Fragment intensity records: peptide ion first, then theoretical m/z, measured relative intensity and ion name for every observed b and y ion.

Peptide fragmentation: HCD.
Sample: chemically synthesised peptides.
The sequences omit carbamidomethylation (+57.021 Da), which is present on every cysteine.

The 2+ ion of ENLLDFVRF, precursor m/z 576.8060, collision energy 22
[
166.0863 0.140 (y1);
244.0928 0.310 (b2);
322.1874 0.240 (y2);
357.1768 0.280 (b3);
398.7213 0.030 (y6++);
421.2558 0.170 (y3);
455.2633 0.030 (y7++);
470.2609 0.060 (b4);
494.2665 0.050 (b8++);
512.2847 0.010 (y8++);
568.3242 0.380 (y4);
585.2878 0.030 (b5);
683.3511 1.000 (y5);
796.4352 0.550 (y6);
909.5193 0.220 (y7);
987.5258 0.050 (b8);
1023.5622 0.010 (y8)
]

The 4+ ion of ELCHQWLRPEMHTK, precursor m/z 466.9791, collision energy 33
[
147.1128 0.785 (y1);
193.1133 0.101 (y3++);
243.1339 0.101 (b2);
248.1605 0.633 (y2);
258.6336 0.165 (y4++);
337.8517 0.051 (y8+++);
371.6812 0.089 (y6++);
385.2194 0.228 (y3);
449.7318 0.215 (y7++);
488.2506 0.658 (y11+++);
506.2738 0.633 (y8++);
516.2599 0.114 (y4);
541.5941 1.000 (y12+++);
562.2769 0.076 (b8++);
573.6012 0.114 (b13+++);
579.2888 0.089 (y13+++);
599.3135 0.481 (y9++);
663.3428 0.506 (y10++);
731.8723 0.228 (y11++);
742.3552 0.177 (y6)
]

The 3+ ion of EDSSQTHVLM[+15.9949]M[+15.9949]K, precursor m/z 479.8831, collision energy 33
[
147.1128 0.390 (y1);
245.0768 0.150 (b2);
294.1482 0.290 (y2);
395.7011 0.370 (y6++);
441.1836 0.290 (y3);
446.2250 0.700 (y7++);
510.2543 0.210 (y8++);
553.7703 0.870 (y9++);
554.2676 1.000 (y4);
597.2863 0.710 (y10++);
653.3361 0.440 (y5);
654.7997 0.180 (y11++);
790.3950 0.230 (y6);
891.4427 0.110 (y7)
]

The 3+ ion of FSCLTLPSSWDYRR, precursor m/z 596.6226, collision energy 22
[
235.1077 0.210 (b2);
247.6453 0.010 (y3++);
395.1384 0.130 (b3);
494.2834 0.010 (y3);
508.2224 0.060 (b4);
533.7569 0.300 (y8++);
590.2989 0.240 (y9++);
609.2701 0.020 (b5);
640.8228 1.000 (y10++);
697.3647 0.660 (y11++);
722.3542 0.010 (b6);
777.3801 0.920 (y12++);
820.8961 0.430 (y13++)
]

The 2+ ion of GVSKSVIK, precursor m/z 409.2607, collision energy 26
[
147.1128 0.340 (y1);
157.0972 0.210 (b2);
244.1292 0.030 (b3);
260.1969 0.080 (y2);
331.2158 0.360 (y6++);
359.2653 0.030 (y3);
372.2242 0.020 (b4);
380.7500 0.090 (y7++);
446.2973 0.150 (y4);
459.2562 0.020 (b5);
558.3246 0.160 (b6);
574.3923 0.090 (y5);
661.4243 1.000 (y6);
671.4086 0.150 (b7)
]

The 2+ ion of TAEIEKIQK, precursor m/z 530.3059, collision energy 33
[
147.1128 0.276 (y1);
173.0921 1.000 (b2);
275.1714 0.171 (y2);
302.1347 0.434 (b3);
379.7422 0.079 (y6++);
388.2554 0.211 (y3);
415.2187 0.039 (b4);
444.2635 0.171 (y7++);
479.7820 0.237 (y8++);
516.3504 0.263 (y4);
544.2613 0.039 (b5);
645.3930 0.579 (y5);
672.3563 0.026 (b6);
758.4771 0.592 (y6);
785.4404 0.079 (b7);
887.5197 0.763 (y7);
913.4989 0.066 (b8);
958.5568 0.105 (y8)
]